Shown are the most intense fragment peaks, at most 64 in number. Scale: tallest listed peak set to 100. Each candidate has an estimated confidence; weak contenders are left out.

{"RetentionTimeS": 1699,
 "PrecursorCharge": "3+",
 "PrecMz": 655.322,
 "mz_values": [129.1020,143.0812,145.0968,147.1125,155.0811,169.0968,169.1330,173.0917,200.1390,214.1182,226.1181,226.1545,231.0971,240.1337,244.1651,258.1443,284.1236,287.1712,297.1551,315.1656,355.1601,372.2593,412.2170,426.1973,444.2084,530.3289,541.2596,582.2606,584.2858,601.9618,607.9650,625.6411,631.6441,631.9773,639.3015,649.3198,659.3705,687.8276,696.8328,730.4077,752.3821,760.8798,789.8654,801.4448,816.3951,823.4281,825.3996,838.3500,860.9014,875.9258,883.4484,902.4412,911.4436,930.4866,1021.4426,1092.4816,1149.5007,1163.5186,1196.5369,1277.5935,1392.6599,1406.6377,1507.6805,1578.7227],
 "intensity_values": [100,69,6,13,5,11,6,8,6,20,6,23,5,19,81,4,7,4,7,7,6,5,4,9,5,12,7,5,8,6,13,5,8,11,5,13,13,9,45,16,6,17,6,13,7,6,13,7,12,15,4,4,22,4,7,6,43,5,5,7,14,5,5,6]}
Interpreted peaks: y1-H2O (129.1020), y2 (244.1651), b2 (143.0812), y13^2+ (696.8328), y2-H2O (226.1545), y17^2+ (911.4436), b3 (214.1182), EK-H2O internal (240.1337), y14^2+ (760.8798), y7 (730.4077), y16^2+ (875.9258), y13 (1392.6599), y17^3+ (607.9650), y1 (147.1125), y8 (801.4448), y6 (659.3705), precursor-H2O^3+ (649.3198), y15^2+ (825.3996), b17^2+ (860.9014), y5 (530.3289), y18^3+ isotope (631.9773), y13-H2O^2+ (687.8276), b5-H2O (426.1973), AT internal (173.0917), y18^3+ (631.6441), y16^3+ (584.2858), b4 (315.1656), b4-H2O (297.1551), y10^2+ (541.2596), y12-H2O (1277.5935), y15-H2O^2+ (816.3951), AK internal (200.1390), AT-CO internal (145.0968), TE internal (231.0971), y3 (372.2593), y12-H2O^2+ (639.3015), b5 (444.2084), b11^2+ (582.2606), b11 (1163.5186), AT-H2O internal (155.0811), y11 (1196.5369), y17-H2O^2+ (902.4412), EK internal (258.1443), b9 (883.4484), a4 (287.1712)
Candidate: AAATEKPVDEEAAESAKPK + a sodium ion in place of a proton (+21.982 Da) (site open)
How sure: 90%

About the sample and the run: The origin of the sample is Marchantia polymorpha. The peptides result from digestion with trypsin. Spectra were acquired by HCD fragmentation; the instrument was Orbitrap Exploris 480.